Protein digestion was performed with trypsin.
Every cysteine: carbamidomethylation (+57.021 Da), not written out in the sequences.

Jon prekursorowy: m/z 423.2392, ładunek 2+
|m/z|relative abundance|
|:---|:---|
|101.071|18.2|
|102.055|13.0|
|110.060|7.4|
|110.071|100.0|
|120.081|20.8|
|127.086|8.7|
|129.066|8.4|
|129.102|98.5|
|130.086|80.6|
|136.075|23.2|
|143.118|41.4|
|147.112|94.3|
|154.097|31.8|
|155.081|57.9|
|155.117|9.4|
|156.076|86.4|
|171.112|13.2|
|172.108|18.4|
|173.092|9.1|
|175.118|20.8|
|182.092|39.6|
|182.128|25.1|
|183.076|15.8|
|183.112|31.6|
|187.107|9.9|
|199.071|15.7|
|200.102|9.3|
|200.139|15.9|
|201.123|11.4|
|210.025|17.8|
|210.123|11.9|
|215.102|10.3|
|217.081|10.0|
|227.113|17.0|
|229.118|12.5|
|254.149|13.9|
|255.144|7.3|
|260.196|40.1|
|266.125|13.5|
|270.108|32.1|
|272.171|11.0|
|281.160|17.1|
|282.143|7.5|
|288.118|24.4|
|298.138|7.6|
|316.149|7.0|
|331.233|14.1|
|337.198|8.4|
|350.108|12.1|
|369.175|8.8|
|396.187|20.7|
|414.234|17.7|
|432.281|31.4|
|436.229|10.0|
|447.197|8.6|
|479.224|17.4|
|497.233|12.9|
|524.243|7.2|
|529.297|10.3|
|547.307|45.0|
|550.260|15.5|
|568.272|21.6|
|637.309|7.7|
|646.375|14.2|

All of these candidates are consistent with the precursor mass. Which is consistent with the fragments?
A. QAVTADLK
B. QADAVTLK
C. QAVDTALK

Choice C (QAVDTALK).

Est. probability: 99%
Fragment ions: 147.112 = y1, 260.196 = y2, 331.233 = y3, 432.281 = y4, 547.307 = y5, 646.375 = y6, 200.102 = b2, 129.102 = y1-H2O, 130.086 = y1-NH3, 529.297 = y5-H2O, 182.092 = b2-H2O, 183.076 = b2-NH3, 281.160 = b3-H2O, 282.143 = b3-NH3, 396.187 = b4-H2O, 497.233 = b5-H2O, 568.272 = b6-H2O, 101.071 = a1, 172.108 = a2, 414.234 = prec-H2O^2, 270.108 = internal-DTA-H2O, 288.118 = internal-DTA, 298.138 = internal-VDT-H2O, 316.149 = internal-VDT